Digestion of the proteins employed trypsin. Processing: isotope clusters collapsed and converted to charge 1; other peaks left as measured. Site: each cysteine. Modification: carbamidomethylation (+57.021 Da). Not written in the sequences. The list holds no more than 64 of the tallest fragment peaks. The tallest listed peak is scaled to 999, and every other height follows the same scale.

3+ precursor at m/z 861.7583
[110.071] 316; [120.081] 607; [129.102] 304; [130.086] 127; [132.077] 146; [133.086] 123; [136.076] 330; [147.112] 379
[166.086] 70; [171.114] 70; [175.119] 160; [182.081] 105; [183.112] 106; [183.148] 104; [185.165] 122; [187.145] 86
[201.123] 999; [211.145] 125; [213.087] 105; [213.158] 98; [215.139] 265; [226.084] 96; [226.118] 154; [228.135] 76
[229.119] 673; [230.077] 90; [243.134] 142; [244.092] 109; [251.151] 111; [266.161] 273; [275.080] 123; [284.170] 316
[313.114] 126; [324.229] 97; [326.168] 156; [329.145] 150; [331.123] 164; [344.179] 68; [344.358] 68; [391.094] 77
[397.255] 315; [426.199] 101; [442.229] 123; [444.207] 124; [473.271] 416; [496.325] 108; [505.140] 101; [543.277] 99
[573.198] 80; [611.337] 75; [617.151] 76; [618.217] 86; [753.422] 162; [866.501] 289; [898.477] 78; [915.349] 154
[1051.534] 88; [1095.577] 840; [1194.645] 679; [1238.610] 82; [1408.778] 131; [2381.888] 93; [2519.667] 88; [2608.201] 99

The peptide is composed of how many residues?
Its length is 22 residues.

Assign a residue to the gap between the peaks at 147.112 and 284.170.
The peaks are 137.058 apart, matching histidine (H) with residue mass 137.059.

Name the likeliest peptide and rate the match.
VENCDDLSIETLVNDIEQVLHK
Conf.: 0.99

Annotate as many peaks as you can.
201.12: a2 | 1095.58: y9 | 1194.65: y10 | 229.12: b2 | 147.11: y1 | 284.17: y2 | 110.07: imm(H) | 397.26: y3 | 129.10: y1-H2O | 866.50: y7 | 266.16: y2-H2O | 215.14: int. TL | 753.42: y6 | 326.17: int. IET-H2O | 915.35: b8-H2O | 329.15: int. VND | 243.13: int. IE | 1408.78: y12 | 130.09: y1-NH3 | 442.23: int. LVND | 275.08: int. NC | 185.17: int. LV-CO | 251.15: int. LH | 244.09: int. EN | 496.33: y4 | 213.16: int. LV | 226.08: int. EN-H2O | 230.08: int. ND | 187.15: int. TL-CO | 618.22: b5 | 228.14: int. QV | 344.18: int. IET